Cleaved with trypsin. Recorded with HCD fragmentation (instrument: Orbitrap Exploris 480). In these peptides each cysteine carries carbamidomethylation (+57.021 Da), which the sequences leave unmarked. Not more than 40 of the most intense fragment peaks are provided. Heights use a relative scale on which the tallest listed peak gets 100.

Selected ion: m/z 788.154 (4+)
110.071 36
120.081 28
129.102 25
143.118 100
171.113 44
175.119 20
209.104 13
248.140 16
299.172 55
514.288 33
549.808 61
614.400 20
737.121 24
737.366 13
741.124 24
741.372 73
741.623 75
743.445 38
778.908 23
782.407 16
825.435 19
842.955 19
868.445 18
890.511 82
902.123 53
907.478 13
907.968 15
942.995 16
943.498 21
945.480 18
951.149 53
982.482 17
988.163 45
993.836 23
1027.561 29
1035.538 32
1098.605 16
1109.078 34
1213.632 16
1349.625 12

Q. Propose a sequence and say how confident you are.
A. AVQFTEEKFGQAEKTELDAHFENLLVR, 99%

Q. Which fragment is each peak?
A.
| m/z | ion |
|---|---|
| 110.07 | imm H |
| 120.08 | imm F |
| 143.12 | a2 |
| 171.11 | b2 |
| 175.12 | y1 |
| 209.10 | int(AH) |
| 299.17 | b3 |
| 514.29 | y8^2 |
| 549.81 | y9^2 |
| 614.40 | y5 |
| 743.45 | y6 |
| 778.91 | y13^2 |
| 782.41 | y20^3 |
| 825.44 | y21^3 |
| 842.96 | y14^2 |
| 868.45 | y22^3 |
| 890.51 | y7 |
| 902.12 | y23^3 |
| 907.48 | y15^2 |
| 943.00 | y16^2 |
| 943.50 | y16^2 13C |
| 951.15 | y24^3 |
| 993.84 | y25^3 |
| 1027.56 | y8 |
| 1035.54 | y18^2 |
| 1098.61 | y9 |
| 1109.08 | y19^2 |
| 1213.63 | y10 |

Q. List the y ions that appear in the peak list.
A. y1, y5, y6, y7, y8, y9, y10, y13, y14, y15, y16, y18, y19, y20, y21, y22, y23, y24 and y25.